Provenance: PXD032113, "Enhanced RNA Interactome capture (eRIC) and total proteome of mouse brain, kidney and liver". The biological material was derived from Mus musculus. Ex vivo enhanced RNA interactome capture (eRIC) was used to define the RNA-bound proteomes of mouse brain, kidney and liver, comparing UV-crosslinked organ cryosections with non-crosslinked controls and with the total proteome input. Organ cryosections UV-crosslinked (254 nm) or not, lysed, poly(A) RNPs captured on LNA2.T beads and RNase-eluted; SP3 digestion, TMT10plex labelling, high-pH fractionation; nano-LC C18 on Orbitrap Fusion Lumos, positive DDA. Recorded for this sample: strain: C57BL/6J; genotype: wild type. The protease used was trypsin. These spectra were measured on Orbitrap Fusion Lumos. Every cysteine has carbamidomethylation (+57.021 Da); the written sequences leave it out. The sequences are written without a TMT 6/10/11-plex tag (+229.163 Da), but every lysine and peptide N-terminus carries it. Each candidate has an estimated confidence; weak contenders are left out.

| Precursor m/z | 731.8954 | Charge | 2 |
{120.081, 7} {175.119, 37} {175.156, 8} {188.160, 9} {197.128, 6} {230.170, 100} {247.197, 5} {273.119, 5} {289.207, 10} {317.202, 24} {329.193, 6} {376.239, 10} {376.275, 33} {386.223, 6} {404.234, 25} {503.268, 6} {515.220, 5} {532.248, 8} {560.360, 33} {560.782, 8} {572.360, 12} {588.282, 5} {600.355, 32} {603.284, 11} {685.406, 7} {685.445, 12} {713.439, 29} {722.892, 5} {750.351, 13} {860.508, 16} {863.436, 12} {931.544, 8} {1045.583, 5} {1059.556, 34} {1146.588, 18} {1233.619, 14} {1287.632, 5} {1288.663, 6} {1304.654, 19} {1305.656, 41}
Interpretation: SSPVIFAGGQDR
Confidence: 99%
PTMs: only the fixed ones; Molecular formula: C61[13C]4H104N17[15N]O20; Precursor mass error: -1.1 ppm; Explained intensity: 69%; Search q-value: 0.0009; Protein match: Poly(rC)-binding protein 2 (Pcbp2, Q61990); Residues: 184-195; Species: Mus musculus; Peptide ends: one end was not made by the enzyme
Assigned peaks: 120.081 -> imm F, 175.119 -> y1, 197.128 -> int. PV, 230.170 -> intact tag, 273.119 -> y2-NH3, 289.207 -> a1, 317.202 -> b1, 376.239 -> a2, 386.223 -> b2-H2O, 404.234 -> b2, 515.220 -> y5-NH3, 532.248 -> y5, 572.360 -> a4, 600.355 -> b4, 603.284 -> y6, 685.445 -> a5, 713.439 -> b5, 722.892 -> parent-H2O^2, 750.351 -> y7, 860.508 -> b6, 863.436 -> y8, 931.544 -> b7, 1045.583 -> b9, 1059.556 -> y10, 1146.588 -> y11, 1288.663 -> b11